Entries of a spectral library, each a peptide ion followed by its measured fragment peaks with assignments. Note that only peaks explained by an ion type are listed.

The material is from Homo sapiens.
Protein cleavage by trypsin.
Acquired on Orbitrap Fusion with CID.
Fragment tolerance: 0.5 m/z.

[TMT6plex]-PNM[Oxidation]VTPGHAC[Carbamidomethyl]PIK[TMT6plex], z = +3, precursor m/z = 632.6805
293.9 (40) = y3(2+)
376.3 (127) = y1
478.0 (95) = y6(2+)
531.4 (56) = b8-H2O(2+)
540.4 (542) = b8(2+)
555.0 (289) = y8(2+)
566.9 (50) = b9-H2O(2+)
576.0 (506) = b9(2+)
586.5 (999) = y3
605.5 (162) = y9(2+)
626.7 (203) = precursor-H2O(3+)
656.0 (652) = b10(2+)
687.3 (48) = b4
729.5 (48) = y4-NH3
746.7 (546) = y4
761.0 (62) = b12(2+)
788.5 (343) = b5
817.6 (273) = y5
818.8 (66) = y5 isotope
942.5 (107) = b7
1079.7 (56) = b8
Probability correct: 98%

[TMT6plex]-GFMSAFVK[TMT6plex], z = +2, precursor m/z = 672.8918
287.2 (249) = b1
376.3 (999) = y1
406.2 (294) = a2
434.2 (508) = b2
475.3 (497) = y2
537.3 (123) = a3
565.3 (671) = b3
622.6 (759) = y3
652.2 (401) = b4
653.2 (124) = b4 isotope
664.0 (649) = precursor-H2O(2+)
693.5 (362) = y4
695.4 (108) = a5
723.5 (635) = b5
780.5 (703) = y5
870.4 (697) = b6
911.6 (607) = y6
969.6 (797) = b7
970.7 (108) = b7 isotope
1058.5 (192) = y7
Probability correct: 99%